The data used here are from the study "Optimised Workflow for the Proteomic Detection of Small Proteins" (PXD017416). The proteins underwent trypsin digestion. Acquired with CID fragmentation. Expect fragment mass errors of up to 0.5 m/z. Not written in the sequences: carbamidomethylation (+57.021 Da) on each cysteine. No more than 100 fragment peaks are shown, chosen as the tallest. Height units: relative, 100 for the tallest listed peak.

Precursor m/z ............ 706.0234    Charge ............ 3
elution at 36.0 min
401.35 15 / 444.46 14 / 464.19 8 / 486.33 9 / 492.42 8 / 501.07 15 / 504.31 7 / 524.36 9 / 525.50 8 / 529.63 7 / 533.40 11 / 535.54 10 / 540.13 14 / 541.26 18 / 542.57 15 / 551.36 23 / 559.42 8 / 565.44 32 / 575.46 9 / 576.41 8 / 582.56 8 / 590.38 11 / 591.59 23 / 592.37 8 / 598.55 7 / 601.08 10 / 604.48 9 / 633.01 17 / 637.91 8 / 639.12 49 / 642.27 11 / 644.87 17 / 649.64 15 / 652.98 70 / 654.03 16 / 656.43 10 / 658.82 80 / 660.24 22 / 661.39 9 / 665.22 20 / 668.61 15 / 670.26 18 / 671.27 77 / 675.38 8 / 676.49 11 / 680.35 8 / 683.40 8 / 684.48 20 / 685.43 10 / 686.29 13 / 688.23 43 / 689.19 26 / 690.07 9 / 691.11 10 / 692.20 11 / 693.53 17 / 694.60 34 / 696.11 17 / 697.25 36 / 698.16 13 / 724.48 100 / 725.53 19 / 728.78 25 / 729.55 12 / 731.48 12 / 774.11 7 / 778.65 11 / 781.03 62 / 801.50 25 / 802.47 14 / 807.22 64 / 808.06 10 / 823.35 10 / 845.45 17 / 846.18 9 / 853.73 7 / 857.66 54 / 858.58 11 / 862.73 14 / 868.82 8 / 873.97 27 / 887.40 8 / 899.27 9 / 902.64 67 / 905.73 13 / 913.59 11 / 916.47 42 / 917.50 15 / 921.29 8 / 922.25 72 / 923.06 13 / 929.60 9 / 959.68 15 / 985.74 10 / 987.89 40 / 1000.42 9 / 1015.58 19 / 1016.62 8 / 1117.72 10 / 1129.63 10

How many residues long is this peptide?
Number of residues: 20.

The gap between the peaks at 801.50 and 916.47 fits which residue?
Between the peaks lies a gap of 114.97, matching aspartate (D), for which the residue mass is 115.03.

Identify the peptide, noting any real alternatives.
AAMETGVARITVDPEEVAEK
ID confidence: 0.99

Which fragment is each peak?
| m/z | ion |
|---|---|
| 444.46 | b9(2+) |
| 501.07 | b10(2+) |
| 504.31 | b5 |
| 551.36 | b11(2+) |
| 575.46 | y5 |
| 601.08 | b12(2+) |
| 658.82 | b13(2+) or y18(3+) |
| 660.24 | b7 |
| 661.39 | b7+i |
| 693.53 | y12(2+) |
| 731.48 | b8 |
| 778.65 | y14(2+) |
| 801.50 | y7 |
| 802.47 | y7+i |
| 807.22 | y15(2+) |
| 857.66 | y16(2+) |
| 887.40 | b9 |
| 916.47 | y8 |
| 917.50 | y8+i |
| 921.29 | b18(2+) |
| 922.25 | y17(2+) |
| 985.74 | b19(2+) |
| 987.89 | y18(2+) |
| 1000.42 | b10 |
| 1015.58 | y9 |
| 1016.62 | y9+i |

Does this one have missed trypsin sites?
1 altogether: after R9.

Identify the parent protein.
Bifunctional malic/malolactic enzyme (ytsJ, O34962), residues 382 to 401.

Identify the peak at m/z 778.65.
The peak at m/z 778.65 is assigned to y14(2+), which represents the last 14 residues (VARITVDPEEVAEK), charge 2+.

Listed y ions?
y5, y7, y8, y9, y12, y14, y15, y16, y17 and y18.